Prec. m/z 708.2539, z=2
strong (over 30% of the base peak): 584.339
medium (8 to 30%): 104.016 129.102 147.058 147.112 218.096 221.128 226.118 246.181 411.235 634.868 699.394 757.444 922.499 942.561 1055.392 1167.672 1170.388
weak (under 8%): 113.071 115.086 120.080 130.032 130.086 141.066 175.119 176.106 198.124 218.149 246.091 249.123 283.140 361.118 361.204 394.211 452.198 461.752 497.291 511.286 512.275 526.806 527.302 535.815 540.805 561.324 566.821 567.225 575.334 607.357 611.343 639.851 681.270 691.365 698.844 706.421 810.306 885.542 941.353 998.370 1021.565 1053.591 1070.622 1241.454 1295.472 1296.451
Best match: C[Propionamide]ADGGMENDCMAK - 75%
Matched peaks: 147.112: y1, 218.149: y2, 452.198: y4, 567.225: y5, 681.270: y6, 810.306: y7, 941.353: y8, 998.370: y9, 1055.392: y10, 1241.454: y12, 246.091: b2, 361.118: b3, 129.102: y1-H2O, 130.086: y1-NH3, 147.058: a1, 218.096: a2

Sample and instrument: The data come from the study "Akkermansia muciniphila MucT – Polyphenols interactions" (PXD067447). The analysed material came from Akkermansia muciniphila ATCC BAA-835. The sample: strain: MucT (ATCC BAA-835); material: cells; medium: basal medium; treatment: vehicle control; time: 21 h. Protease: trypsin. MS instrument: Orbitrap Exploris 480 | fragmentation: HCD.